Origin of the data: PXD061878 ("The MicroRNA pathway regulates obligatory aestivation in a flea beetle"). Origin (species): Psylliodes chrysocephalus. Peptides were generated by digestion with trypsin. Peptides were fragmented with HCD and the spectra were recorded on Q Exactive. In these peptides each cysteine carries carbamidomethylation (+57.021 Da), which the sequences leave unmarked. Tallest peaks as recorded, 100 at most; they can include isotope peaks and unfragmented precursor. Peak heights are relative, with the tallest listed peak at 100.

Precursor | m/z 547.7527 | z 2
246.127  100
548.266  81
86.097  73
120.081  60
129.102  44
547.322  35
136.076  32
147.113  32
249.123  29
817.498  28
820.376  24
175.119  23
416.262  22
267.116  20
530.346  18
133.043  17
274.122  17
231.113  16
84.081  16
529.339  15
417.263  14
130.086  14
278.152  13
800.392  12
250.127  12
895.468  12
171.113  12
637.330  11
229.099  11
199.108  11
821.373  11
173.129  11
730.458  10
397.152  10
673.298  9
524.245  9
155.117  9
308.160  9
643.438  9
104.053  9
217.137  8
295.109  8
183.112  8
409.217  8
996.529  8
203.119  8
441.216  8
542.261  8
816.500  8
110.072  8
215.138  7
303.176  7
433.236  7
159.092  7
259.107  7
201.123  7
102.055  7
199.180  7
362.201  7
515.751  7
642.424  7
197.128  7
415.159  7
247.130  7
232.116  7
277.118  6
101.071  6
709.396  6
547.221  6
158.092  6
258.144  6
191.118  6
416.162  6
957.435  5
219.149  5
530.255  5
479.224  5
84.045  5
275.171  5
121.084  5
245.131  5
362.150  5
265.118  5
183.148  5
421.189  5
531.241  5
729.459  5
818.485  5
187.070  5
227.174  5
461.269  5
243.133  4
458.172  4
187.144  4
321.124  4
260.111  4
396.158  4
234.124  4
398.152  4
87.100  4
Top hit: M(ox)FYIDSFR - leaning; else CLFMTYMK at M+1 - doubtful
Precursor neutral mass: 1093.491 Da
What each peak is under the best match: 86.097 imm(L/I), 87.100 imm(L/I) iso1, 104.053 imm(M), 120.081 imm(F), 121.084 imm(F) iso1, 136.076 imm(Y), 158.092 y1-17, 175.119 y1, 231.113 b2-64, 267.116 a2, 295.109 b2, 409.217 y3, 458.172 b3, 515.751 parent-64^2+, 524.245 y4, 637.330 y5, 800.392 y6